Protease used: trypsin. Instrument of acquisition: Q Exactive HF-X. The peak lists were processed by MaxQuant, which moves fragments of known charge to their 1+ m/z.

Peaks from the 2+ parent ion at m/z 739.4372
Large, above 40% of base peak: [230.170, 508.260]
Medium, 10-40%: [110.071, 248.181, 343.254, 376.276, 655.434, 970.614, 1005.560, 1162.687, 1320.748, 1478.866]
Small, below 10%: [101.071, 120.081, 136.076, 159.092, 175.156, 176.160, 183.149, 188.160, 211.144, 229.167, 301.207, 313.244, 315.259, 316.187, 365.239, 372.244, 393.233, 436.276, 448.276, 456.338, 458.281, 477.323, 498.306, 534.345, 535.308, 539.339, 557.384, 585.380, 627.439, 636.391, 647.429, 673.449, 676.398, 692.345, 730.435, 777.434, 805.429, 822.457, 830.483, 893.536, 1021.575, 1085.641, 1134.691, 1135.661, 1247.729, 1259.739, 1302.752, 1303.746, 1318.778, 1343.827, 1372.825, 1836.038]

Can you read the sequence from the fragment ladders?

The precursor at m/z 739.4372, charge 2+, has a neutral mass of 1476.860 Da.

y series, reading in from the C-terminus, initial value water plus a proton (19.018):
y 316.187: +297.169 = an open gap
y 673.449: +357.262 = K(+229.16)
y 970.614: +297.165 = an open gap
y 1085.641: +115.027 = D
What remains between the final y ion and the whole peptide (MH+)? 392.23 = Y with the terminal +229.16

With a proton (1.007) as the starting point, the b ladder from the N-terminus reads:
b1 393.233: +392.226 = Y with the terminal +229.16
b2 508.260: +115.027 = D
b4 692.345: +184.085 = tentatively P + S, order unknown
b5 805.429: +113.084 = L/I
b6 1162.687: +357.258 = K(+229.16)
b7 1259.739: +97.052 = P
b8 1372.825: +113.086 = L/I
From the final b ion to the full peptide (MH+, water subtracted): 87.03 = S

Putting the steps together: [TMT6plex]-YD{184.085}LK[TMT6plex]PLS. This is not a full sequence. L = Leu or Ile.

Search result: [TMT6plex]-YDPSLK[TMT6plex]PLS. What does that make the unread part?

PS accounts for the 184.085 gap (calc. 184.085).
The peptide's calculated mass is 1476.859 Da.

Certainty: firm, 99%
Fragment annotation: 316.19 y3, 673.45 y4, 970.61 y7, 1085.64 y8, 393.23 b1, 508.26 b2, 692.35 b4, 805.43 b5, 1162.69 b6, 1259.74 b7, 1372.83 b8, 655.43 y4-H2O, 365.24 a1, 777.43 a5, 1134.69 a6, 730.44 p-H2O++, 136.08 Imm-Y, 230.17 cleaved tag